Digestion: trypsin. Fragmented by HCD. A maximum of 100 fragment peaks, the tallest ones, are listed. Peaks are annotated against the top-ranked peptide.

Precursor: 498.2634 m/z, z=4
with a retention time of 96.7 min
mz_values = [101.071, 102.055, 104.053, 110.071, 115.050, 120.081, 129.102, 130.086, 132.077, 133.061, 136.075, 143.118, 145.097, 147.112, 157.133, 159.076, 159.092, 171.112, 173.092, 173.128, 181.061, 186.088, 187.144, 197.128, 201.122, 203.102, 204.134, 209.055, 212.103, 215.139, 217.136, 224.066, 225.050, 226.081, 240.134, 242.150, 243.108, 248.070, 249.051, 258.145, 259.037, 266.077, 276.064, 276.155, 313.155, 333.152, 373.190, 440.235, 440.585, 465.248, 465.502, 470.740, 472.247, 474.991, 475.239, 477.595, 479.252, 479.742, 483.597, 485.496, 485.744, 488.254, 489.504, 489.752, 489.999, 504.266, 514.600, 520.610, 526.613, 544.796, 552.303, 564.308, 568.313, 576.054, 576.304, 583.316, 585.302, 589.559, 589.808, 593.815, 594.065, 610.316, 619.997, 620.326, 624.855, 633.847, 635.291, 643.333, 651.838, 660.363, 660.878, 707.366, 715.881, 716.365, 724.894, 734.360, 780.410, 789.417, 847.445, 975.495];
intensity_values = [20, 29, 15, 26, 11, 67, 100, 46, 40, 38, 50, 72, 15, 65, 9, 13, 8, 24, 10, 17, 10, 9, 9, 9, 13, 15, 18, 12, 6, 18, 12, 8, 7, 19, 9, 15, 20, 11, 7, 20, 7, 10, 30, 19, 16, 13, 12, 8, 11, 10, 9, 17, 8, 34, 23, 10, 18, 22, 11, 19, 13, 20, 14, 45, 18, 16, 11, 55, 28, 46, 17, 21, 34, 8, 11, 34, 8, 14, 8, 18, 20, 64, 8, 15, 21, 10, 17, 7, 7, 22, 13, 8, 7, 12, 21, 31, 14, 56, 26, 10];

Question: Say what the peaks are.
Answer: 101.07 (Imm-Q) | 102.06 (Imm-E) | 120.08 (Imm-F) | 129.10 (y1-H2O) | 130.09 (y1-NH3) | 147.11 (y1) | 226.08 (b2-NH3) | 243.11 (b2) | 258.15 (y2-H2O) | 276.16 (y2) | 440.59 (y11 3+) | 483.60 (y12 3+) | 504.27 (y8 2+) | 526.61 (y13 3+) | 564.31 (y14 3+) | 568.31 (y9 2+) | 583.32 (y15 3+) | 624.86 (y10 2+) | 724.89 (y12 2+) | 780.41 (y13-H2O 2+) | 789.42 (y13 2+)

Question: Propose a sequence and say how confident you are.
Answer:
* NQGIEEALKNRNFTVEK	0.99
Likely interfering peptide: DC[+57.0215]MLQIVC[+57.0215]RDGK, charge 3, m/z 498.90; its peaks: 204.13 (y2) | 276.06 (b2) | 635.29 (y5) | 734.36 (y6) | 847.45 (y7) | 975.50 (y8)